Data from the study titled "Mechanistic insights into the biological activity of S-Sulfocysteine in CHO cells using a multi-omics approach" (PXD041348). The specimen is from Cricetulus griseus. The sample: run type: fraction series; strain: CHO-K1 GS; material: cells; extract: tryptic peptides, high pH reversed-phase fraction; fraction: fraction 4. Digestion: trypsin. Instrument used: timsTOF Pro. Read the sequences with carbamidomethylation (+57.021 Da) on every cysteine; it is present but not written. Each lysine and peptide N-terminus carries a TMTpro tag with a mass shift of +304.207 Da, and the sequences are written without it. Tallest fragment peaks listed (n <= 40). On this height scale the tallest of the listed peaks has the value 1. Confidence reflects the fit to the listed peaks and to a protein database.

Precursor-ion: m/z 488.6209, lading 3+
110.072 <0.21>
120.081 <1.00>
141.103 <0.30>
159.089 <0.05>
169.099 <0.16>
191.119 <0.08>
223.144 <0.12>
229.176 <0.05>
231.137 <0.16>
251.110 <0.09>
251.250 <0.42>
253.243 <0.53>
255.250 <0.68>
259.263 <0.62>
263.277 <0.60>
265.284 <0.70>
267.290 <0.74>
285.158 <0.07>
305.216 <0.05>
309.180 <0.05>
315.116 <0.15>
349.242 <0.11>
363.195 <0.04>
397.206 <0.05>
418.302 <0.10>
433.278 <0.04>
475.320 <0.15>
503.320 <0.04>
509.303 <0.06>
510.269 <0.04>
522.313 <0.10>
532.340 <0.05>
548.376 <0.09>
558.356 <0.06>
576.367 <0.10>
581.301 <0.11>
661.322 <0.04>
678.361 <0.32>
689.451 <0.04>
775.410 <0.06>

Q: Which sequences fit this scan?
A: LGTLPPAFSTR (very high, 99%)

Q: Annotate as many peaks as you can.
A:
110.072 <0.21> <?>
120.081 <1.00> <F immonium>
141.103 <0.30> <?>
159.089 <0.05> <?>
169.099 <0.16> <?>
191.119 <0.08> <?>
223.144 <0.12> <?>
229.176 <0.05> <?>
231.137 <0.16> <?>
251.110 <0.09> <?>
251.250 <0.42> <?>
253.243 <0.53> <?>
255.250 <0.68> <?>
259.263 <0.62> <?>
263.277 <0.60> <?>
265.284 <0.70> <?>
267.290 <0.74> <?>
285.158 <0.07> <?>
305.216 <0.05> <intact tag>
309.180 <0.05> <?>
315.116 <0.15> <?>
349.242 <0.11> <?>
363.195 <0.04> <y3>
397.206 <0.05> <?>
418.302 <0.10> <b1>
433.278 <0.04> <?>
475.320 <0.15> <b2>
503.320 <0.04> <?>
509.303 <0.06> <?>
510.269 <0.04> <y4>
522.313 <0.10> <?>
532.340 <0.05> <?>
548.376 <0.09> <a3>
558.356 <0.06> <b3-H2O>
576.367 <0.10> <b3>
581.301 <0.11> <y5>
661.322 <0.04> <y6-NH3>
678.361 <0.32> <y6>
689.451 <0.04> <b4>
775.410 <0.06> <y7>

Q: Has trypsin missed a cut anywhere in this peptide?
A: No, none.

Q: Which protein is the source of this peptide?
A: Staphylococcal nuclease domain-containing protein (Snd1, A0A9J7JA06), residues 788 to 798; number of other genes with the same peptide: 1.

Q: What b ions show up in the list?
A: b1, b2, b3 and b4.